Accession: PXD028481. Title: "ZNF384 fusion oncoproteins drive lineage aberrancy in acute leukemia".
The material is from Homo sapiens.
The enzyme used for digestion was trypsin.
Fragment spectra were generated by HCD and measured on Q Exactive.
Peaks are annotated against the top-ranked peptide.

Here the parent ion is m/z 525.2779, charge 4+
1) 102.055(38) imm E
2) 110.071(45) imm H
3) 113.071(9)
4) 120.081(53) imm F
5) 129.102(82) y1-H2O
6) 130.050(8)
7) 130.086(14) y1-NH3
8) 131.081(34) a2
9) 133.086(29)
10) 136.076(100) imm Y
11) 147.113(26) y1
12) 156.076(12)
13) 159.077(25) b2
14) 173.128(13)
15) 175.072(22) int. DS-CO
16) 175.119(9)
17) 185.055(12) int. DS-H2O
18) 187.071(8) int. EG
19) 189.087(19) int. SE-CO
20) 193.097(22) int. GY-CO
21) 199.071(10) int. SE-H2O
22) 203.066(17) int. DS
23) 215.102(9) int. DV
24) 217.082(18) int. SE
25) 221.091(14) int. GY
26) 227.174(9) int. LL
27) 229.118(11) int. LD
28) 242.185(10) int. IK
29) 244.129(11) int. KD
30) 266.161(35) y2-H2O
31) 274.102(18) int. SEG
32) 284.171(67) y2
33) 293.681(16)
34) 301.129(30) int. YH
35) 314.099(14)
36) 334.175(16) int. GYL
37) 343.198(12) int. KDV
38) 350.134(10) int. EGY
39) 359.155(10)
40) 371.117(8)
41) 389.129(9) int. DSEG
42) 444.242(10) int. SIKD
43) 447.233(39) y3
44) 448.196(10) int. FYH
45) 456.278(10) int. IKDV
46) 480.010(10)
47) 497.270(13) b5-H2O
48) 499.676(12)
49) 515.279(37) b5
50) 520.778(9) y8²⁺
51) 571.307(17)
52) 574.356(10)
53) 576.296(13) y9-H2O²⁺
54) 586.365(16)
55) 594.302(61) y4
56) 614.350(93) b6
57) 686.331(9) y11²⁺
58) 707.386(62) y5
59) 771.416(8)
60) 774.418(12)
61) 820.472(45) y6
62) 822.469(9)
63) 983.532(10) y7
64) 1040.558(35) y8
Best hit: ASIKDVLDSEGYLLFYHK 99%
Modified residues: none | Theoretical neutral mass: 2097.0783 Da | Precursor mass error: +2.0 ppm | Share of listed intensity explained: 85% | Bonds covered: 12 of 17 | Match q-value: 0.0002 | Order not shown by the fragments: A1-S2, I3-D5, D8-E10